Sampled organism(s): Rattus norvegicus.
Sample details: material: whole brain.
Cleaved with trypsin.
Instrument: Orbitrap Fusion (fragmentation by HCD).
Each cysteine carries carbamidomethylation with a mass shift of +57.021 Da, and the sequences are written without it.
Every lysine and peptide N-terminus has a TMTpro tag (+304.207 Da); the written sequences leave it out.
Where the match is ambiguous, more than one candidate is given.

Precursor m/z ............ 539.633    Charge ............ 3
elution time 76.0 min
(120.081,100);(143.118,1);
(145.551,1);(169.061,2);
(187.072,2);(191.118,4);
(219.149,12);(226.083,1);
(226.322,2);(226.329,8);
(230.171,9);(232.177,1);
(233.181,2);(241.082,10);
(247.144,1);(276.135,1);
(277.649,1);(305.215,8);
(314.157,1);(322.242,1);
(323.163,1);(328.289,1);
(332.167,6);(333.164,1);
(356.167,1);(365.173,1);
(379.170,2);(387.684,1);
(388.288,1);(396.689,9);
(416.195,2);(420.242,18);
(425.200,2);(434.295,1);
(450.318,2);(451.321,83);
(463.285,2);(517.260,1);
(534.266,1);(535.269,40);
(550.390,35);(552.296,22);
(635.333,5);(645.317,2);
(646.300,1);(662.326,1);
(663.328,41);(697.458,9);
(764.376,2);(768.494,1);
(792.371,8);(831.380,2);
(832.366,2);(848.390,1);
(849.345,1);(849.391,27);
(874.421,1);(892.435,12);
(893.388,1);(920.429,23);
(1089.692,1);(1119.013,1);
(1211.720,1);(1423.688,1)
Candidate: DDQEGAFVK, 0.99
Mods: only the fixed ones
Formula: C59[13C]14H115N13[15N]4O23
Explained intensity: 80%
Source protein: Bleomycin hydrolase (Blmh, P70645)
Position in protein: 383-391
Organism: Rattus norvegicus
Neutral mass: 1615.877 Da
Order not fixed by the main ion series: none
Peak identities:
| m/z | ion |
|---|---|
| 451.32 | y1 +K |
| 550.39 | y2 +V |
| 697.46 | y3 +F |
| 768.49 | y4 +A |
| 420.24 | b1 +D |
| 535.27 | b2 +D |
| 663.33 | b3 +Q |
| 792.37 | b4 +E |
| 849.39 | b5 +G |
| 920.43 | b6 +A |
| 434.30 | y1-NH3 |
| 517.26 | b2-H2O |
| 645.32 | b3-H2O |
| 646.30 | b3-NH3 |
| 831.38 | b5-H2O |
| 832.37 | b5-NH3 |
| 635.33 | a3 |
| 764.38 | a4 |
| 892.44 | a6 |
| 169.06 | EG-H2O internal |
| 187.07 | EG internal |
| 219.15 | FV-CO internal |
| 247.14 | FV internal |
| 276.14 | GAF internal |
| 120.08 | immonium F |
| 305.22 | cleaved tag |